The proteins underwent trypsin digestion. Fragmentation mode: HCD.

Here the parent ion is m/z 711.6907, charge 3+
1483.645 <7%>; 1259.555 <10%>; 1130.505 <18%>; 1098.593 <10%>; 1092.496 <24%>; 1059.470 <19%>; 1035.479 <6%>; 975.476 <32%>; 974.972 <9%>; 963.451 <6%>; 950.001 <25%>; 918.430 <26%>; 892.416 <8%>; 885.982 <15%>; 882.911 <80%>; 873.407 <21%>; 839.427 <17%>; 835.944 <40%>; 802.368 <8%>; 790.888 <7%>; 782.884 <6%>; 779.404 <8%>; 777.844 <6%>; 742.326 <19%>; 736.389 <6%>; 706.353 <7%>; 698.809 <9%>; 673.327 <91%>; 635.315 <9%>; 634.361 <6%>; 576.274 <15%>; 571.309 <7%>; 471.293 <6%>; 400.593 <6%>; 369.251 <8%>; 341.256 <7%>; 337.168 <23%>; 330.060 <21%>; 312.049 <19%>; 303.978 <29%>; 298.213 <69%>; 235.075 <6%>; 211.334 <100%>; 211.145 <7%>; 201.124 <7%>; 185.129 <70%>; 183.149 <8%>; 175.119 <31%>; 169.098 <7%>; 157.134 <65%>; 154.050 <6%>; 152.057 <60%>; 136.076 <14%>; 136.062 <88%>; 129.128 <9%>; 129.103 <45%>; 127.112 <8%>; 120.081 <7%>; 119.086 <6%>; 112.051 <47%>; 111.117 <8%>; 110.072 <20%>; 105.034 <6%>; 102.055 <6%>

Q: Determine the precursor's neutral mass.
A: The calculation (m/z − 1.00728) × 3 returns 2132.050 Da.

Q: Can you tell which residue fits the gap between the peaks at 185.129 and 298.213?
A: A residue mass of 113.084, that of leucine or isoleucine (L/I), matches the observed gap of 113.084.

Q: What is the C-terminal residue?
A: R, that is, arginine.

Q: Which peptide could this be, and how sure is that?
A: ALLAPLASHEAGEAEPGSQER
Confidence in the match: 99%
Other contenders: none

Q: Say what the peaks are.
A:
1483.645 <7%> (y(14)); 1259.555 <10%> (y(12)); 1130.505 <18%> (y(11)); 1098.593 <10%> (n/a); 1092.496 <24%> (n/a); 1059.470 <19%> (y(10)); 1035.479 <6%> (n/a); 975.476 <32%> (n/a); 974.972 <9%> (y(19)^2); 963.451 <6%> (n/a); 950.001 <25%> (n/a); 918.430 <26%> (y(18)^2); 892.416 <8%> (n/a); 885.982 <15%> (n/a); 882.911 <80%> (y(17)^2); 873.407 <21%> (y(8)); 839.427 <17%> (n/a); 835.944 <40%> (n/a); 802.368 <8%> (y(7)); 790.888 <7%> (n/a); 782.884 <6%> (n/a); 779.404 <8%> (b(16)^2); 777.844 <6%> (y(15)^2); 742.326 <19%> (y(14)^2); 736.389 <6%> (n/a); 706.353 <7%> (n/a); 698.809 <9%> (y(13)^2); 673.327 <91%> (y(6)); 635.315 <9%> (int. PLASHE); 634.361 <6%> (n/a); 576.274 <15%> (y(5)); 571.309 <7%> (n/a); 471.293 <6%> (n/a); 400.593 <6%> (n/a); 369.251 <8%> (b(4)); 341.256 <7%> (a(4)); 337.168 <23%> (y(6)^2); 330.060 <21%> (n/a); 312.049 <19%> (n/a); 303.978 <29%> (n/a); 298.213 <69%> (b(3)); 235.075 <6%> (n/a); 211.334 <100%> (n/a); 211.145 <7%> (int. PL); 201.124 <7%> (n/a); 185.129 <70%> (b(2)); 183.149 <8%> (int. PL-CO); 175.119 <31%> (y(1)); 169.098 <7%> (int. AP); 157.134 <65%> (a(2)); 154.050 <6%> (n/a); 152.057 <60%> (n/a); 136.076 <14%> (n/a); 136.062 <88%> (n/a); 129.128 <9%> (n/a); 129.103 <45%> (n/a); 127.112 <8%> (n/a); 120.081 <7%> (n/a); 119.086 <6%> (n/a); 112.051 <47%> (n/a); 111.117 <8%> (n/a); 110.072 <20%> (immonium H); 105.034 <6%> (n/a); 102.055 <6%> (immonium E)

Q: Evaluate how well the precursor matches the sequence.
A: Expected m/z 711.6905; deviation +0.2 ppm.

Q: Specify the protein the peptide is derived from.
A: Kinesin light chain 2 (Klc2, O88448), residues 37 to 57.

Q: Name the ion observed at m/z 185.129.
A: The ion b(2) accounts for m/z 185.129: the first 2 residues (AL), charge 1+.